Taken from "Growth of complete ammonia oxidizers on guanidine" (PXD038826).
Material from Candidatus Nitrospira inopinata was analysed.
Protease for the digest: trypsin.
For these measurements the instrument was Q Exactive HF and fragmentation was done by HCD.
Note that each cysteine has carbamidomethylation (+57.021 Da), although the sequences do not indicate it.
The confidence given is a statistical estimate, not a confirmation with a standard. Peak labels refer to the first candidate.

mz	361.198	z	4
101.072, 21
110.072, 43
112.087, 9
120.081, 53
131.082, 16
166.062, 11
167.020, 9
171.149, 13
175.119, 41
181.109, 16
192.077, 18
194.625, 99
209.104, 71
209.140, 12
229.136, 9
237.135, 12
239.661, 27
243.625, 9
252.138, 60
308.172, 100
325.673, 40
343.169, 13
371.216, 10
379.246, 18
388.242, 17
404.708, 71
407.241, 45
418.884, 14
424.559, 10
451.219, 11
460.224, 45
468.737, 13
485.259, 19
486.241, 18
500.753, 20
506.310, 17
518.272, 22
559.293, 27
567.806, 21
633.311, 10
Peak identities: 175.119: y_1 +R | 388.242: y_3 +GR | 194.625: y_3²⁺ | 252.138: y_4²⁺ +N[Deamidated] | 325.673: y_5²⁺ +F | 404.708: y_7²⁺ +SA | 468.737: y_8²⁺ +Q | 518.272: y_9²⁺ +V | 567.806: y_10²⁺ +V | 424.559: y_11³⁺ +H | 308.172: b_3 +VAH | 407.241: b_4 +V | 506.310: b_5 +V | 371.216: y_3-NH3 | 485.259: y_4-H2O | 486.241: y_4-NH3 | 243.625: y_4-NH3²⁺ | 633.311: y_5-NH3 | 460.224: y_8-NH3²⁺ | 559.293: y_10-NH3²⁺ | 379.246: a_4 | 181.109: int. AH-CO | 209.104: int. AH | 209.140: int. HV-CO | 237.135: int. HV | 101.072: imm. Q | 110.072: imm. H | 112.087: imm. R-NH3 | 120.081: imm. F
Best match: VAHVVQSAFN[Deamidated]GRR (very strong, 99%)
Modifications: deamidation on N10; Elemental formula: C62H100N22O18; Intensity explained: 85%; Bonds covered: 9 of 12; Precursor neutral mass: 1440.763 Da